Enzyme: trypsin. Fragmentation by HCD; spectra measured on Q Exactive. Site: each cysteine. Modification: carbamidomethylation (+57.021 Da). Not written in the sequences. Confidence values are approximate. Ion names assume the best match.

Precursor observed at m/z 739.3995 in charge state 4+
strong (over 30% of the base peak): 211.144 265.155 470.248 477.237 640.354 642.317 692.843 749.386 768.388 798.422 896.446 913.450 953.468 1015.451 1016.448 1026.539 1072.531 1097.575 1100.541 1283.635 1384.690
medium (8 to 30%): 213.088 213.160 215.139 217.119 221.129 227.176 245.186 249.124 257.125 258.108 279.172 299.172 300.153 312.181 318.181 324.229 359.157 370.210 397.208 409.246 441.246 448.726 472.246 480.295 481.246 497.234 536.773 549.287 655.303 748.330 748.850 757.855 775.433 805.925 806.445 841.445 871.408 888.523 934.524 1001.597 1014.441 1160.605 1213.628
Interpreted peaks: 312.181 y2 +HR | 470.248 y4 +SA | 640.354 y6 +GI | 798.422 y8 +GT | 913.450 y9 +D | 1026.539 y10 +L | 1097.575 y11 +A | 549.287 y11²⁺ | 1283.635 y13 +GE | 642.317 y13²⁺ | 1384.690 y14 +T | 692.843 y14²⁺ | 749.386 y15²⁺ +L | 805.925 y16²⁺ +L | 841.445 y17²⁺ +A | 299.172 b3 +ALN | 370.210 b4 +A | 441.246 b5 +A | 1160.605 b12 | 1072.531 b11-NH3 | 257.125 internal NAA | 258.108 internal GEA | 300.153 internal ALD | 359.157 internal TGEA
Possible peptides:
#1 ALNAAFSLATEAIALLTGEALDGTGISAHR: 0.90
Molecular formula: C129H212N36O43 | Calculated mass: 2953.5509 Da | Error: +6.1 ppm | Intensity explained: 43% | Bonds covered: 16 of 29 | Order not fixed by the main ion series: A1-N3, F6-A12, G18-E19, G23-T24, G25-I26, S27-A28, H29-R30